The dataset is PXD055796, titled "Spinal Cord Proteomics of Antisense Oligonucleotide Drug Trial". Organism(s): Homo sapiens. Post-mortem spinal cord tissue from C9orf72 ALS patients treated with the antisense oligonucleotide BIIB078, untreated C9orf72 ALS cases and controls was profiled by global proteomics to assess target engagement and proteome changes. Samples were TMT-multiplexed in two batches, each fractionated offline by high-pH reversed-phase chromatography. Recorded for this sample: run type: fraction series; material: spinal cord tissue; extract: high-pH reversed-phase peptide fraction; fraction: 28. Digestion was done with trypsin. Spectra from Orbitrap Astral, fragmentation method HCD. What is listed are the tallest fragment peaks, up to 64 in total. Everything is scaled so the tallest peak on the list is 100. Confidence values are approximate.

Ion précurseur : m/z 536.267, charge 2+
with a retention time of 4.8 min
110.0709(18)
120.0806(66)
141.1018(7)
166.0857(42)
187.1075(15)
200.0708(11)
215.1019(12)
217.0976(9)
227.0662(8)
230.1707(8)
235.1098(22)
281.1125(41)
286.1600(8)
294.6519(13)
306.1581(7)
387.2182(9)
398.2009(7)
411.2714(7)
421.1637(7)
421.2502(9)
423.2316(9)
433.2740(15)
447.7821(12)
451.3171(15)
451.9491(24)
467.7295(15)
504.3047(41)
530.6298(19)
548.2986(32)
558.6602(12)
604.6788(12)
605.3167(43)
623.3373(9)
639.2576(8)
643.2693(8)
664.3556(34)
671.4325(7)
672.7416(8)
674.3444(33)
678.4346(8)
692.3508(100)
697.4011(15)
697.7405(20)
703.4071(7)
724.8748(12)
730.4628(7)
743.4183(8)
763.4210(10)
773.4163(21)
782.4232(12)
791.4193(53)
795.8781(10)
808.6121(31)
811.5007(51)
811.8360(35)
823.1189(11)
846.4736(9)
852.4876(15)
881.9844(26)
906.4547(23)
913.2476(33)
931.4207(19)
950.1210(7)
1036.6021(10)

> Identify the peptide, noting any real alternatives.
#1 [+304.2071]-QDGSVDF - firm

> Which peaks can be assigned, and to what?
120.0806: imm(F), 166.0857: y1, 281.1125: y2, 433.2740: b1, 548.2986: b2, 605.3167: b3, 639.2576: y6, 664.3556: a4, 674.3444: b4-H2O, 692.3508: b4, 763.4210: a5, 773.4163: b5-H2O, 791.4193: b5